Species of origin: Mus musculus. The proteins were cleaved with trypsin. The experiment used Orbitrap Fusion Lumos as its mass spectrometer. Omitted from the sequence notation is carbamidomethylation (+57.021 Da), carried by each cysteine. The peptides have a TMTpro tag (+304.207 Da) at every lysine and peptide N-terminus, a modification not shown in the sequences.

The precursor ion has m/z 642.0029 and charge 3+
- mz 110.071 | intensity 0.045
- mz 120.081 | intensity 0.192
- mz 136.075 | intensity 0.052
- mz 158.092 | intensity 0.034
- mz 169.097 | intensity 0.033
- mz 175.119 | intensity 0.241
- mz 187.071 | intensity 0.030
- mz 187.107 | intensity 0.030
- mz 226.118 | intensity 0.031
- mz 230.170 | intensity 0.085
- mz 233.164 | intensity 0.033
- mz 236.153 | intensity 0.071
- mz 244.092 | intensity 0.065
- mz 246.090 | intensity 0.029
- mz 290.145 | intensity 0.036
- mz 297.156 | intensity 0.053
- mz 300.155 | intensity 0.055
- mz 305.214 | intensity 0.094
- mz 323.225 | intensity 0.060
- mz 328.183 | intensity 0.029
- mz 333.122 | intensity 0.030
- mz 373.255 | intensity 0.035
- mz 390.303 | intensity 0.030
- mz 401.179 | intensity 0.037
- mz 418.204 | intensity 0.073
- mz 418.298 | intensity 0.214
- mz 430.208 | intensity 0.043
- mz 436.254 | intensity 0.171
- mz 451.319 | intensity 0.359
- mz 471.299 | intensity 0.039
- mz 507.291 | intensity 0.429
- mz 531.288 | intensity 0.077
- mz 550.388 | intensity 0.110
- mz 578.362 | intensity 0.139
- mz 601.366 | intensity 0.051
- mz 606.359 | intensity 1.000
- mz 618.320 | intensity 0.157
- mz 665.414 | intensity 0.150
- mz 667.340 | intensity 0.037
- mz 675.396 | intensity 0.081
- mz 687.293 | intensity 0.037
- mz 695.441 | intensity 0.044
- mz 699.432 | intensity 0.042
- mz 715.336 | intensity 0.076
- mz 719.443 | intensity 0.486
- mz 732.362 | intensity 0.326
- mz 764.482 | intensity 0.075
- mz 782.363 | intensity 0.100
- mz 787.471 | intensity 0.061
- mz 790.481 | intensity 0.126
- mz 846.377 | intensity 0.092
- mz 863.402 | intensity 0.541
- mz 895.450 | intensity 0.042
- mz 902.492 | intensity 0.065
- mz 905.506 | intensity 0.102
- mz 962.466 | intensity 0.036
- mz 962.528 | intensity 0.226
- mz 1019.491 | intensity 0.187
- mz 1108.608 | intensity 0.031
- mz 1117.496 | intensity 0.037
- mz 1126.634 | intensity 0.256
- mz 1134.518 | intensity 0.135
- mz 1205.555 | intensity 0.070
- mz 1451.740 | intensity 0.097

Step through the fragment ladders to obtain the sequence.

From precursor m/z 642.0029 and charge 3+, the neutral mass comes to 1922.987 Da.

Start at 19.018 (water plus a proton) and follow the y series from the C-terminus:
y1 175.119: +156.101 = R
y2 290.145: +115.026 = D
y3 418.204: +128.059 = Q
y4 531.288: +113.084 = L/I
y5 618.320: +87.032 = S
y6 732.362: +114.042 = N
y7 863.402: +131.040 = M
y8 962.466: +99.064 = V
y9 1019.491: +57.025 = G
y10 1134.518: +115.027 = tentatively D
y11 1205.555: +71.037 = A
How far from the last y ion to MH+? 718.44 = a gap, not read here

b series, reading in from the N-terminus, initial value a proton (1.007):
b1 436.254: +435.247 = M with the terminal +304.21
b2 507.291: +71.037 = A
b3 606.359: +99.068 = V
b4 719.443: +113.084 = L/I
b5 790.481: +71.038 = A
b6 905.506: +115.025 = tentatively D
b7 962.528: +57.022 = G

These steps get as far as MAVLA(115.025 Da)GVMNSLQDR, leaving the gaps open. Mass does not tell L from I, so L stands for either.

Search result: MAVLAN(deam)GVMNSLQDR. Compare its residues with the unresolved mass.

Gap 115.025 -> N(deam) (115.027)
Whole peptide: calculated 1922.988 Da, measured 1922.987.

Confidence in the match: confident, 99%
Fragment assignments:
- b3, 606.36
- y7, 863.40
- b4, 719.44
- b2, 507.29
- y6, 732.36
- y1, 175.12
- b7, 962.53
- y9, 1019.49
- b1, 436.25
- y5, 618.32
- a3, 578.36
- y10, 1134.52
- b5, 790.48
- b6, 905.51
- tag ion, 305.21
- y7-NH3, 846.38
- y4, 531.29
- y6-NH3, 715.34
- y3, 418.20
- y11, 1205.56
- QD internal, 244.09
- LAN(deam) internal, 300.16
- y3-NH3, 401.18
- y10-NH3, 1117.50
- y8, 962.47
- y2, 290.15
- y1-NH3, 158.09
- AN(deam) internal, 187.07
- MNS internal, 333.12
- MN internal, 246.09